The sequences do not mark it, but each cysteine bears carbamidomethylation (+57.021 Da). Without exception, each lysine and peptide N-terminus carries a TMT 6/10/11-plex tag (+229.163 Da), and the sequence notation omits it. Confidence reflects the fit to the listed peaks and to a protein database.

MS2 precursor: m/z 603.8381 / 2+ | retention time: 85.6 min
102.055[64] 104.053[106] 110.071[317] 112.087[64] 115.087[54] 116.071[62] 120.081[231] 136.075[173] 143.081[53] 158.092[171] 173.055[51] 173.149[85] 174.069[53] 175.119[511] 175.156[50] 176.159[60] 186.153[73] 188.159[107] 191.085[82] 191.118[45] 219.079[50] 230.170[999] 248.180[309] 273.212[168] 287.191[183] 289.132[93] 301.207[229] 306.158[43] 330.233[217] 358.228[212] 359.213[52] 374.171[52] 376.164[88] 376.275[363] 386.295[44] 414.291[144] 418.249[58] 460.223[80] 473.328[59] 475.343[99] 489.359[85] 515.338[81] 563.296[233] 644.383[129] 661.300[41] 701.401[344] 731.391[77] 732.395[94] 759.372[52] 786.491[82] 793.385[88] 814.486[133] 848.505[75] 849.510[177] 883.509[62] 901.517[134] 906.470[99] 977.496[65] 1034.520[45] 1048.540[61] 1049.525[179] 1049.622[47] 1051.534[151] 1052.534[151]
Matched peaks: imm(E) = 102.06, imm(M) = 104.05, imm(R-NH3) = 112.09, y1-NH3 = 158.09, y1 = 175.12, tag ion = 230.17, a1 = 273.21, y2-NH3 = 289.13, b1 = 301.21, y2 = 306.16, y3-NH3 = 376.16, a2 = 386.30, b2 = 414.29, b3 = 515.34, y5 = 563.30, b4 = 644.38, b5 = 701.40, a6 = 786.49, y7 = 793.39, b6 = 814.49, b7-H2O = 883.51, b7 = 901.52, y8 = 906.47
Potential peptides:
* ALTEGLSMR (secure)
Molecular formula: C48[13C]4H92N13[15N]O16S
Precursor mass error: -2.0 ppm
Intensity explained: 48%
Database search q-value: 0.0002
Source protein: SLIT-ROBO Rho GTPase-activating protein 3 (Srgap3, Q812A2)
Residues: 930-938
Measured neutral mass: 1205.662 Da
Residues whose order the peaks leave open: none

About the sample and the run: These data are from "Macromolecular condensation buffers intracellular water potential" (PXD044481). Taxon: Mus musculus. Recorded for this sample: material: primary lung fibroblasts; tmt channels: control, hypoosmotic, hyperosmotic, low temperature, high temperature (duplicates) mixed in one run. Digestion enzyme: trypsin. Mass spectrometer: Q Exactive. Fragmentation method: HCD.